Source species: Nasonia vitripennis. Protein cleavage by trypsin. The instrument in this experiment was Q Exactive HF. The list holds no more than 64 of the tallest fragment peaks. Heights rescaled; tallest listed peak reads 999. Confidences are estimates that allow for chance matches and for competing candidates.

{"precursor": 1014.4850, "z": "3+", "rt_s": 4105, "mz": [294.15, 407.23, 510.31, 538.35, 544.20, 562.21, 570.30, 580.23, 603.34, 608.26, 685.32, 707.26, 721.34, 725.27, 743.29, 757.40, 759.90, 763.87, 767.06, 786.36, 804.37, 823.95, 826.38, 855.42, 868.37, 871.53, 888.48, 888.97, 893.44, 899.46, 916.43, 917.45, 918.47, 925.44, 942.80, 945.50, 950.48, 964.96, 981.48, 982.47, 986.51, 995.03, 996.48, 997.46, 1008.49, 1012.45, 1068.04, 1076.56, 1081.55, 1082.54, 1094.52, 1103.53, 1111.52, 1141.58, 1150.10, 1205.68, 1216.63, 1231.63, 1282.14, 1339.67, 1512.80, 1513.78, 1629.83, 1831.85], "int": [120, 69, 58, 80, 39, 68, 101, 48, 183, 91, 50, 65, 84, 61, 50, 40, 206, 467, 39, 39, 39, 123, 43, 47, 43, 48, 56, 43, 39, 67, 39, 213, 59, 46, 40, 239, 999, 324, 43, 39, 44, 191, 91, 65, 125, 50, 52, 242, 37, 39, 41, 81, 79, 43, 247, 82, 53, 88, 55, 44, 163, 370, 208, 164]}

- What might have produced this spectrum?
  ESFDTYFYVNEKPTDGELRPDLIHR
Match probability: 90%

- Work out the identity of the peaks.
  510.31: y8 2+
538.35: y4
562.21: b5-H2O
580.23: b5
603.34: y10 2+
725.27: b6-H2O
743.29: b6
759.90: y13 2+
823.95: y14 2+
888.48: y15 2+
945.50: y16 2+
986.51: y17-NH3 2+
995.03: y17 2+
1008.49: precursor-H2O 3+
1068.04: y18-NH3 2+
1076.56: y18 2+
1141.58: y19-NH3 2+
1150.10: y19 2+
1205.68: y10
1231.63: y20 2+
1282.14: y21 2+
1339.67: y22 2+

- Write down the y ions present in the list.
  y4, y8, y10, y13, y14, y15, y16, y17, y18, y19, y20, y21 and y22.

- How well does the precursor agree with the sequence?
  Error in ppm: -7.7 (calculated m/z 1014.4928).

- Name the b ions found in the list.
  b5 and b6.

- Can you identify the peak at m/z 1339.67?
  Ion y22 2+ is the peak at m/z 1339.67: the last 22 residues (DTYFYVNEKPTDGELRPDLIHR), charge 2+.